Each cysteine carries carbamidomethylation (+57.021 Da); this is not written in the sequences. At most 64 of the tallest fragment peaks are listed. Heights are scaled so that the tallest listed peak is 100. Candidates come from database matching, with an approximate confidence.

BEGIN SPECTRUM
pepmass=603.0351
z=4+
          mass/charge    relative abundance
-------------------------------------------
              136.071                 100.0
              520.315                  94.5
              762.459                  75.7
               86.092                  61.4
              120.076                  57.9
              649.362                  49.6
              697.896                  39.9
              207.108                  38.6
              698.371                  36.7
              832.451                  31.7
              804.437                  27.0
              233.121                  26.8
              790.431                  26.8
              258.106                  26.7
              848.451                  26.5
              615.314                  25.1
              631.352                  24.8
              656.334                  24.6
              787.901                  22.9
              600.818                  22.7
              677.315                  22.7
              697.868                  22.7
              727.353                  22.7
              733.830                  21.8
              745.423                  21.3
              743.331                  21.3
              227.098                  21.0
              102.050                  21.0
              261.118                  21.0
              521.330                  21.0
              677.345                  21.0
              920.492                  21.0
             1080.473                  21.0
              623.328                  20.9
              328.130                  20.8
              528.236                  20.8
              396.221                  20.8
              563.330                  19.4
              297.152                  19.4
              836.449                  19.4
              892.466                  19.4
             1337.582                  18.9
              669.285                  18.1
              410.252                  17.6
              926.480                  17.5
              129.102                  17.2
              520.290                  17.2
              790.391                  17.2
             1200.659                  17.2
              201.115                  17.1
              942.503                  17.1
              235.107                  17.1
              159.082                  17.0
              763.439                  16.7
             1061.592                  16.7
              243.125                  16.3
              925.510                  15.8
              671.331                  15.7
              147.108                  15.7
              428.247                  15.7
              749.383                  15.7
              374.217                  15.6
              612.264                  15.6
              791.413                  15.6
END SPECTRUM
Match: EQWTKYEEENFYLEPYLK (fairly high)
Mods: none; Formula: C114H157N23O35; Theoretical neutral mass: 2408.1212 Da; Mass error: -4.1 ppm; Backbone bonds with an ion: 6 of 17; From protein: Cytochrome b-c1 complex subunit 7 (UQCRB, P14927); Position in protein: 79-96; Order taken from the database: E1-Q2, W3-E9, Y12-L13, P15-K18
Peak assignments:
m/z 129.102: y1-18
m/z 258.106: b2
m/z 520.315: y4
m/z 612.264: b9^2
m/z 631.352: y5-18
m/z 649.362: y5
m/z 669.285: b10^2
m/z 745.423: y6-17
m/z 925.510: y7
m/z 1337.582: b10

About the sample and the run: The sample material stems from Homo sapiens. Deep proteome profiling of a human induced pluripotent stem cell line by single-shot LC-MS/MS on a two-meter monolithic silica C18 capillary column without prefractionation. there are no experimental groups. Sample details: strain: 414C2 induced pluripotent stem cell line; material: cells. Cleaved with trypsin. The instrument in this experiment was TripleTOF 5600.